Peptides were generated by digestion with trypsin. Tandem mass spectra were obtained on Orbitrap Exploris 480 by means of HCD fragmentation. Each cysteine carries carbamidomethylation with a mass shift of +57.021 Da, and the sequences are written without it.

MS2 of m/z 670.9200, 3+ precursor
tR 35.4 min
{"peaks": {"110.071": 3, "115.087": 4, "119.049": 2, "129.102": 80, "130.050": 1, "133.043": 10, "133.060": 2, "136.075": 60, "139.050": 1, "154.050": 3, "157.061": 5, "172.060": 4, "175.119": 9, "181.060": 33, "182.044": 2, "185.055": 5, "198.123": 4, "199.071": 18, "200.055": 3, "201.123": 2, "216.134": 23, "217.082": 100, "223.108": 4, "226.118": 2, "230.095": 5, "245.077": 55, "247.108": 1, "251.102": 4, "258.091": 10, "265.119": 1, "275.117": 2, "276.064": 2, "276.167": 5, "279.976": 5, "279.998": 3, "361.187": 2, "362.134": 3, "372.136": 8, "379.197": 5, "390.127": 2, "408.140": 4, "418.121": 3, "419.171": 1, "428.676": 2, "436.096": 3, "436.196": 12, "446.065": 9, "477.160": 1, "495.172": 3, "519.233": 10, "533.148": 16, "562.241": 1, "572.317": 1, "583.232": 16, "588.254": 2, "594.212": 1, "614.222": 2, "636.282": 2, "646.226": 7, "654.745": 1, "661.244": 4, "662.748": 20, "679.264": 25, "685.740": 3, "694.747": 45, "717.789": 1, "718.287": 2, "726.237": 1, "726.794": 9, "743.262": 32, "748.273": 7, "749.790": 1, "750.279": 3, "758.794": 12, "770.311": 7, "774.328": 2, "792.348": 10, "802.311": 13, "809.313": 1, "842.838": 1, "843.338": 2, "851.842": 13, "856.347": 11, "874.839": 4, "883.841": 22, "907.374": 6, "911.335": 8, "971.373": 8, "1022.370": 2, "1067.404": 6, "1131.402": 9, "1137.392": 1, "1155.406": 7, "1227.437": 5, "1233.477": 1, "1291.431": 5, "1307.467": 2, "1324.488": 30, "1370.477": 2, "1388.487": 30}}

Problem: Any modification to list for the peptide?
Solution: Yes. Modification list: oxidation on M12.

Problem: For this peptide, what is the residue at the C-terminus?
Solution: Arginine, written R.

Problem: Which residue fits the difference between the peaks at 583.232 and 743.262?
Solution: A gap of 160.030 fits cysteine (C) with carbamidomethylation, residue mass 160.031.

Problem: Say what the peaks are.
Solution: 175.119: y1 +R | 276.167: y2 +T | 436.196: y3 +C | 583.232: y4 +M[Oxidation] | 743.262: y5 +C | 372.136: y5(2+) | 856.347: y6 +L | 428.676: y6(2+) | 971.373: y7 +D | 1131.402: y8 +C | 1291.431: y9 +C | 646.226: y9(2+) | 1388.487: y10 +P | 694.747: y10(2+) | 758.794: y11(2+) +K | 802.311: y12(2+) +S | 883.841: y13(2+) +Y | 245.077: b2 +DE | 408.140: b3 +Y | 495.172: b4 +S | 1155.406: b9 | 419.171: y3-NH3 | 519.233: y4-CH4SO | 679.264: y5-CH4SO | 726.237: y5-NH3 | 792.348: y6-CH4SO | 907.374: y7-CH4SO | 1067.404: y8-CH4SO | 1227.437: y9-CH4SO | 614.222: y9-CH4SO(2+) | 1324.488: y10-CH4SO | 1370.477: y10-H2O | 662.748: y10-CH4SO(2+) | 685.740: y10-H2O(2+) | 726.794: y11-CH4SO(2+) | 749.790: y11-H2O(2+) | 750.279: y11-NH3(2+) | 770.311: y12-CH4SO(2+) | 851.842: y13-CH4SO(2+) | 874.839: y13-H2O(2+) | 390.127: b3-H2O | 477.160: b4-H2O | 1022.370: b8-H2O | 1137.392: b9-H2O | 217.082: a2 | 198.123: internal SK-H2O | 216.134: internal SK | 223.108: internal YS-CO | 230.095: internal PC-CO | 251.102: internal YS | 258.091: internal PC | 276.064: internal CD | 361.187: internal YSK-H2O | 379.197: internal YSK | 418.121: internal PCC | 436.096: internal CCD | 533.148: internal PCCD | 133.043: imm(C(cam)) | 136.075: imm(Y)

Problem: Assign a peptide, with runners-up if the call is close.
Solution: DEYSKPCCDLCM[Oxidation]CTR
Conf.: 0.99